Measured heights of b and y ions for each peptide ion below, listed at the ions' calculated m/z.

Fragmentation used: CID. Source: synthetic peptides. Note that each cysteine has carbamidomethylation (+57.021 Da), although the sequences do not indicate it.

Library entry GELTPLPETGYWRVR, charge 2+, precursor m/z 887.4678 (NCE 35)
(274.187 30) = y2
(300.155 20) = b3
(401.203 60) = b4
(430.288 10) = y3
(498.256 30) = b5
(533.775 10) = y8^2+
(582.301 300) = y9^2+
(611.340 50) = b6
(616.368 40) = y4
(638.844 10) = y10^2+
(687.370 559) = y11^2+
(708.393 50) = b7
(737.894 100) = y12^2+
(750.878 20) = b13^2+
(779.431 30) = y5
(794.436 999) = y13^2+
(800.412 10) = b14^2+
(836.453 80) = y6
(837.435 80) = b8
(858.957 180) = y14^2+
(937.500 420) = y7
(938.483 130) = b9
(1066.543 20) = y8
(1158.568 10) = b11
(1163.596 290) = y9
(1276.680 30) = y10
(1373.732 220) = y11
(1474.780 10) = y12
(1500.748 50) = b13
(1599.817 190) = b14

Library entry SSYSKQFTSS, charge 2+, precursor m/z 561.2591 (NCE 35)
(175.071 160) = b2
(193.082 140) = y2
(294.130 140) = y3
(338.135 80) = b3
(425.167 120) = b4
(441.198 160) = y4
(465.222 240) = b8^2+
(474.227 999) = y8^2+
(508.738 919) = b9^2+
(517.743 140) = y9^2+
(553.262 40) = b5
(569.257 20) = y5
(681.320 160) = b6
(697.352 180) = y6
(784.384 599) = y7
(828.389 500) = b7
(929.436 599) = b8
(947.447 220) = y8
(1016.468 80) = b9

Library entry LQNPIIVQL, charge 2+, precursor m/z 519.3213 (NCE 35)
(242.150 70) = b2
(260.160 100) = y2
(356.193 20) = b3
(359.229 639) = y3
(453.246 260) = b4
(472.313 180) = y4
(566.330 230) = b5
(679.414 999) = b6
(682.450 30) = y6
(778.482 240) = b7
(906.541 110) = b8

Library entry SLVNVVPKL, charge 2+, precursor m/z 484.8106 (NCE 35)
(201.123 190) = b2
(260.197 60) = y2
(300.192 100) = b3
(357.250 999) = y3
(384.753 210) = y7^2+
(414.235 50) = b4
(419.263 40) = b8^2+
(441.295 10) = y8^2+
(456.318 380) = y4
(513.303 230) = b5
(555.386 100) = y5
(612.372 559) = b6
(669.429 360) = y6
(709.424 40) = b7
(768.498 410) = y7
(837.519 40) = b8

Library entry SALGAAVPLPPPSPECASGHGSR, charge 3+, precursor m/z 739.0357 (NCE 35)
(456.231 80) = y4
(471.256 30) = b6
(570.325 170) = b7
(572.744 10) = y11^2+
(718.323 110) = y14^2+
(774.865 10) = y15^2+
(780.461 40) = b9
(823.391 999) = y16^2+
(872.925 80) = y17^2+
(908.444 50) = y18^2+
(972.473 20) = y20^2+
(1020.994 20) = b22^2+

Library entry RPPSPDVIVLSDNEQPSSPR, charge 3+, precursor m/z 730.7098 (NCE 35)
(272.172 210) = y2
(359.204 80) = y3
(431.743 30) = b8^2+
(446.236 20) = y4
(481.277 120) = b9^2+
(537.819 110) = b10^2+
(543.289 759) = y5
(558.749 40) = y10^2+
(581.335 60) = b11^2+
(615.291 30) = y11^2+
(638.848 60) = b12^2+
(664.826 20) = y12^2+
(671.347 130) = y6
(695.870 50) = b13^2+
(721.368 10) = y13^2+
(749.394 20) = b7
(760.391 180) = b14^2+
(800.390 30) = y7
(824.420 999) = b15^2+
(862.478 50) = b8
(872.947 20) = b16^2+
(914.433 40) = y8
(916.463 170) = b17^2+
(959.979 490) = b18^2+
(961.547 280) = b9
(1029.460 40) = y9
(1074.631 40) = b10
(1116.492 70) = y10
(1229.576 10) = y11